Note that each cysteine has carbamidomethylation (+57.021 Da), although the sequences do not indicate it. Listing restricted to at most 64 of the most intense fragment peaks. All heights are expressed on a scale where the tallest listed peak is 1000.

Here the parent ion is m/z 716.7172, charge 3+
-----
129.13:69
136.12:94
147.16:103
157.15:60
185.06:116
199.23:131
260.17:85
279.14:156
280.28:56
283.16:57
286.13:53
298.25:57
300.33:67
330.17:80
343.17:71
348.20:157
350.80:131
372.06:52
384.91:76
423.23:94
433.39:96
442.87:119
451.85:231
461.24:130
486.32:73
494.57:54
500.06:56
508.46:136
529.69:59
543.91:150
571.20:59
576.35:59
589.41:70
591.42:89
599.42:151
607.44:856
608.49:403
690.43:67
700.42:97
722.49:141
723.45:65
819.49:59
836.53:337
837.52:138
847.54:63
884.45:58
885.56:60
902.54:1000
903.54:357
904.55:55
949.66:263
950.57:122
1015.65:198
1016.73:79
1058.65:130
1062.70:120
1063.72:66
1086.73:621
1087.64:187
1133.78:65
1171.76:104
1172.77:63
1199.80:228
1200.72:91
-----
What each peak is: 147.16 [y1 +K] | 260.17 [y2 +L] | 423.23 [y3 +Y] | 607.44 [y5 +PS] | 722.49 [y6 +D] | 836.53 [y7 +N] | 949.66 [y8 +I] | 1062.70 [y9 +L] | 1133.78 [y10 +A] | 486.32 [b4] | 599.42 [b5 +L] | 300.33 [b5++] | 700.42 [b6 +T] | 350.80 [b6++] | 902.54 [b8 +SD] | 451.85 [b8++] | 1015.65 [b9 +L] | 508.46 [b9++] | 1086.73 [b10 +A] | 543.91 [b10++] | 1199.80 [b11 +L] | 589.41 [y5-H2O] | 819.49 [y7-NH3] | 884.45 [b8-H2O] | 885.56 [b8-NH3] | 591.42 [b11-H2O++] | 136.12 [Imm-Y] | 608.49 [y5 isotope] | 723.45 [y6 isotope] | 837.52 [y7 isotope] | 903.54 [b8 isotope] | 950.57 [y8 isotope] | 1016.73 [b9 isotope] | 1063.72 [y9 isotope] | 1087.64 [b10 isotope] | 1200.72 [b11 isotope]
Sequence: RPTMLTSDLALINDPSYLK (prob. 99%)
Elemental formula: C95H158N24O30S | Calculated mass: 2147.1296 Da | Share of listed intensity explained: 75% | Backbone bonds with an ion: 13 of 18 | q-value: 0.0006 | Observed mass: 2147.130 Da

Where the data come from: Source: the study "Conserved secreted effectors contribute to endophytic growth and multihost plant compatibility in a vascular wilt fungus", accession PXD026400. The sample derives from Fusarium oxysporum f. sp. lycopersici 4287. Conditions of this sample: strain: 4287; extract: secreted proteins, 3 kDa cutoff concentrate, in-gel trypsin digest. Digestion: trypsin. Measured on LTQ Orbitrap Elite. Fragment tolerance: 0.5 m/z.